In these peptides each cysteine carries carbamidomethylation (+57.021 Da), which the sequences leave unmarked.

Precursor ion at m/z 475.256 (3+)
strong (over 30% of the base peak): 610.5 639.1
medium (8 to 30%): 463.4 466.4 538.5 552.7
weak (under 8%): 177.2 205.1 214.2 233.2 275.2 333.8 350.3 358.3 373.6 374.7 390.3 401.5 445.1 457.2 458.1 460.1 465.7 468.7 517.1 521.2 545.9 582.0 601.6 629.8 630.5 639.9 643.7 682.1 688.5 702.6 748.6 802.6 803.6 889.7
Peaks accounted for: [(205.1, "b2"), (538.5, "y10++"), (582.0, "y11++"), (601.6, "y12-H2O++"), (610.5, "y12++"), (629.8, "y13-H2O++"), (639.1, "y13++")]
Likeliest peptide: FGGSSVSNATQIKK (confidence 99%)
Modifications: none
Chemical formula: C61H102N18O21
Theoretical neutral mass: 1422.7467 Da
Intensity explained: 68%
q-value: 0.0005
Observed mass: 1422.746 Da
Order not fixed by the main ion series: S5-K14

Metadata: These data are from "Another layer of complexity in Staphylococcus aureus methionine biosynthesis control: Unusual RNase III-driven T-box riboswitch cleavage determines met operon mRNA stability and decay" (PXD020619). Organism: Staphylococcus aureus subsp. aureus str. Newman. Experimental condition: strain: Newman; material: cells; medium: chemically defined medium without methionine; treatment: methionine addition after methionine deprivation; dose: 10 mM methionine. Enzymatic digestion was performed using trypsin. Expect fragment mass errors of up to 0.5 m/z.